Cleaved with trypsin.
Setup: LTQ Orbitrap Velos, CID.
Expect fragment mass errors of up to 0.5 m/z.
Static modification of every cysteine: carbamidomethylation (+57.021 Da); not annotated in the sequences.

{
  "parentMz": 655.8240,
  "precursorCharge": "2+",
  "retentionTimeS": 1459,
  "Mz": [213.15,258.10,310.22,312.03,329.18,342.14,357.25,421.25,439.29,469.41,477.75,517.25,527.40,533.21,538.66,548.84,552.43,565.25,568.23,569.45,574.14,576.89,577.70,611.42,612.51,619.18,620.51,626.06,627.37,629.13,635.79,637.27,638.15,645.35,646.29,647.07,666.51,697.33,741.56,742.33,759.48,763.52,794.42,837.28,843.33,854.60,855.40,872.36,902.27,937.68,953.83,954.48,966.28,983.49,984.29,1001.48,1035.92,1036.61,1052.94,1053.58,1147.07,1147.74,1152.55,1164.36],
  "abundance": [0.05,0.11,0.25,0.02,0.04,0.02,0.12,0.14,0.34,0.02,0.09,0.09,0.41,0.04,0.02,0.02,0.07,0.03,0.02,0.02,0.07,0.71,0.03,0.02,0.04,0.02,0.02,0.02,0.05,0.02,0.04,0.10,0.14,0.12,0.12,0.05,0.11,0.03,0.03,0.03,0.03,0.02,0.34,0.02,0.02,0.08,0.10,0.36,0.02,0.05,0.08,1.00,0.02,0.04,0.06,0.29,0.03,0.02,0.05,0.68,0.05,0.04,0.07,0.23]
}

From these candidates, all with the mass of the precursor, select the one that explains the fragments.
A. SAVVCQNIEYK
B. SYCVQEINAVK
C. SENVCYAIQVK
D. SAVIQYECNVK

A, peptide SAVVCQNIEYK.

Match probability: 99%
What each peak is:
y(7) 954.48
y(9)^2+ 576.89
y(8) 1053.58
y(8)^2+ 527.40
b(8) 872.36
y(3) 439.29
y(6) 794.42
b(9) 1001.48
y(2) 310.22
y(3)-18 421.25
b(4) 357.25
b(6) 645.35
b(3) 258.10
y(5) 666.51
b(8)-17 855.40
b(5) 517.25
y(7)^2+ 477.75
b(8)-18 854.60
y(4) 552.43
y(9) 1152.55
b(6)-18 627.37
b(9)-18 983.49
a(4) 329.18
y(10)^2+ 612.51
b(7)-17 742.33
b(7) 759.48
y(8)-17 1036.61